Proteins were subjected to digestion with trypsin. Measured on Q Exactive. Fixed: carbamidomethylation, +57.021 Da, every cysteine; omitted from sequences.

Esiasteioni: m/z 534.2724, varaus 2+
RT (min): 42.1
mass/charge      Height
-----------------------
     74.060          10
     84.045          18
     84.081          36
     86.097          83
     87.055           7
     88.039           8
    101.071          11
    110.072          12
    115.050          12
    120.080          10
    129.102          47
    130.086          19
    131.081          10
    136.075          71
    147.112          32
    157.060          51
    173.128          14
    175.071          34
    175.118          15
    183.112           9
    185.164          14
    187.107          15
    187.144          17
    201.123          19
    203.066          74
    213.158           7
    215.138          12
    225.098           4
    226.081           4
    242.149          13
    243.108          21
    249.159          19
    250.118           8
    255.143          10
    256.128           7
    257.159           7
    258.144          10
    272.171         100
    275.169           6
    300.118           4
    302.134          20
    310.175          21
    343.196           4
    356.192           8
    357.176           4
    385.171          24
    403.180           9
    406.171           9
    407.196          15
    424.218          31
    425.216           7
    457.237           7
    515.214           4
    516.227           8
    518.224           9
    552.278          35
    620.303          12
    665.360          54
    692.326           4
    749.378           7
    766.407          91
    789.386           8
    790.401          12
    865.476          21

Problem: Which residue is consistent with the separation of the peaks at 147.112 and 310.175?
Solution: The residue matching the gap of 163.063 is tyrosine (Y), residue mass 163.063.

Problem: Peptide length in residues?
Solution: Length: 9 residues.

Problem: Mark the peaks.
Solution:
147.112 y1 +K
310.175 y2 +Y
424.218 y3 +N
552.278 y4 +Q
665.360 y5 +I
766.407 y6 +T
865.476 y7 +V
203.066 b2 +SD
302.134 b3 +V
403.180 b4 +T
129.102 y1-H2O
130.086 y1-NH3
407.196 y3-NH3
749.378 y6-NH3
385.171 b4-H2O
175.071 a2
173.128 internal VT-CO
183.112 internal VT-H2O
187.144 internal TI-CO
201.123 internal VT
215.138 internal TI
242.149 internal IQ
243.108 internal QN
343.196 internal TIQ
356.192 internal IQN
406.171 internal QNY
457.237 internal TIQN
74.060 T immonium
84.045 Q-NH3 immonium
84.081 K-NH3 immonium
86.097 L/I immonium
87.055 N immonium
88.039 D immonium
101.071 Q immonium
136.075 Y immonium

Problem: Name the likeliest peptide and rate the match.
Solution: SDVTIQNYK [0.99]